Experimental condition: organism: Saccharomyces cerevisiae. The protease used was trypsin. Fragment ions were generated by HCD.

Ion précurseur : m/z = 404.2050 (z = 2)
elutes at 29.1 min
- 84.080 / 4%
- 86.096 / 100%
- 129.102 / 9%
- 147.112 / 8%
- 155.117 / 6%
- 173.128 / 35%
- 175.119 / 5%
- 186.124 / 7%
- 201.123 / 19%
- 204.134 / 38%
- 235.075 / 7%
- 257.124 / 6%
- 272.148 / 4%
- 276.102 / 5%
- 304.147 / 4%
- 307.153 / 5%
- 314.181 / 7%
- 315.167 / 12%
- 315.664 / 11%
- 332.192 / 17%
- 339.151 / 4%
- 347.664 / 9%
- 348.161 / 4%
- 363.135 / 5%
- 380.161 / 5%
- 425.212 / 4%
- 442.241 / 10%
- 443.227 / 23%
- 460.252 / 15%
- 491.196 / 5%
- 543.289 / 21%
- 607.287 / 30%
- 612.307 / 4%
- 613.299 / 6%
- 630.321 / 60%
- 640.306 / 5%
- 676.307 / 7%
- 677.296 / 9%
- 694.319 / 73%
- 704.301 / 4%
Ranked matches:
#1 LSM[Oxidation]QQGK	99%
PTMs: oxidation on M3
Chemical formula: C32H58N10O12S
Mass error: -0.2 ppm
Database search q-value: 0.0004
Measured neutral mass: 806.395 Da
Stretches of unproven order: none
Peak assignments: {"y1": 147.112, "y2": 204.134, "y3": 332.192, "y4": 460.252, "y5": 607.287, "y5++": 304.147, "y6": 694.319, "y6++": 347.664, "b2": 201.123, "b3": 348.161, "y1-H2O": 129.102, "y2-H2O": 186.124, "y3-H2O": 314.181, "y3-NH3": 315.167, "y4-H2O": 442.241, "y4-NH3": 443.227, "y5-CH4SO": 543.289, "y5-CH4SO++": 272.148, "y6-CH4SO": 630.321, "y6-H2O": 676.307, "y6-NH3": 677.296, "y6-CH4SO++": 315.664, "y6-NH3++": 339.151, "a2": 173.128, "int(SM[Oxidation])": 235.075, "int(QQ)": 257.124, "int(M[Oxidation]Q)": 276.102, "int(SM[Oxidation]Q)": 363.135, "int(SM[Oxidation]QQ)": 491.196, "imm K-NH3": 84.080, "imm L/I": 86.096}